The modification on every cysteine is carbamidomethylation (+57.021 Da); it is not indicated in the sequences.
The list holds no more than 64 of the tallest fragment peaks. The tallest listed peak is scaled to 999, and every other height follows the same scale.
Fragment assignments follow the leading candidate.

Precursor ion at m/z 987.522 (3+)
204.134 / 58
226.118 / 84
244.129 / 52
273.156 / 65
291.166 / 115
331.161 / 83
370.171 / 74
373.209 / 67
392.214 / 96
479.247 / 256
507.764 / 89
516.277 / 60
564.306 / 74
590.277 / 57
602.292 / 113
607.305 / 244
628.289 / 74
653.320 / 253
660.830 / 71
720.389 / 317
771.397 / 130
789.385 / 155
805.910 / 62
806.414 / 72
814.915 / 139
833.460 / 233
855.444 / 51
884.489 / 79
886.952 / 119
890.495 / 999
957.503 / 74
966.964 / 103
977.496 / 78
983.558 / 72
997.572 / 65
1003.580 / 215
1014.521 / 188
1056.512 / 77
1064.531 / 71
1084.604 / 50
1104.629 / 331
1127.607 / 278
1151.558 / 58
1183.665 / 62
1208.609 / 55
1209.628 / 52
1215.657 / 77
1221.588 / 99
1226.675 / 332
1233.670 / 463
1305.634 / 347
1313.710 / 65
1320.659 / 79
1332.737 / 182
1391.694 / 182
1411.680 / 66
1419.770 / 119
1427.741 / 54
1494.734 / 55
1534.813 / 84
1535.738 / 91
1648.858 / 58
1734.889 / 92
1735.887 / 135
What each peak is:
y2	204.134
b2-H2O	226.118
b2	244.129
y3-H2O	273.156
y3	291.166
b3	331.161
b4-H2O	370.171
y4	392.214
y5	479.247
b11 2+	507.764
b5	516.277
b12 2+	564.306
y6-NH3	590.277
y6	607.305
y7	720.389
b16 2+	771.397
b17-H2O 2+	805.910
b17-H2O 2+ isotope	806.414
b17 2+	814.915
b18-H2O 2+	855.444
y9	890.495
b10	957.503
y10	1003.580
b11	1014.521
y11	1104.629
b12	1127.607
y12-H2O	1215.657
b13	1226.675
y12	1233.670
b14	1313.710
y13	1332.737
y14	1419.770
b15	1427.741
y17	1734.889
y17 isotope	1735.887
Likeliest peptide: (+43.01)-SLSGKPSGSLGIVSNNSVETIGLLQSTSGK, 99%
Molecular formula: C124H214N36O47 | Monoisotopic mass: 2959.5462 Da | Share of listed intensity explained: 66% | Order not fixed by the main ion series: S1-L2, G4-K5, P6-L10, G22-L23, G29-K30

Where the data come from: The sample was taken from Homo sapiens. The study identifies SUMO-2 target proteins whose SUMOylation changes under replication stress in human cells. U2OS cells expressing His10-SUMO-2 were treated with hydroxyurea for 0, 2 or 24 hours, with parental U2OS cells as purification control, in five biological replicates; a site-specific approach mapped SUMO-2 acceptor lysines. The proteins underwent trypsin digestion. Ions fragmented via HCD.